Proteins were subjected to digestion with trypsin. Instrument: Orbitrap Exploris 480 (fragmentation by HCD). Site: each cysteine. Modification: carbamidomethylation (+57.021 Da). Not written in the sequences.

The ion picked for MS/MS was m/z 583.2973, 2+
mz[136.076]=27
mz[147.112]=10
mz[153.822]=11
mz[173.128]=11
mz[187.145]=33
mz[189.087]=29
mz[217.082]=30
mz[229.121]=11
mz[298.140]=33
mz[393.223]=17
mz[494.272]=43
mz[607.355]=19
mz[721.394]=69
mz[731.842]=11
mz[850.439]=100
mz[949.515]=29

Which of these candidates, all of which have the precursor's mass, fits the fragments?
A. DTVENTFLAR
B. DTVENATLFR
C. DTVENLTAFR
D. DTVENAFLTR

C - DTVENLTAFR. Series b and y, matched ions: 5 for A, 5 for B, 7 for C and 5 for D.

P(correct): 99%
What each peak is: y7 at 850.439, y6 at 721.394, y4 at 494.272, b3-H2O at 298.140, b2 at 217.082, a2 at 189.087, y8 at 949.515, y5 at 607.355, y3 at 393.223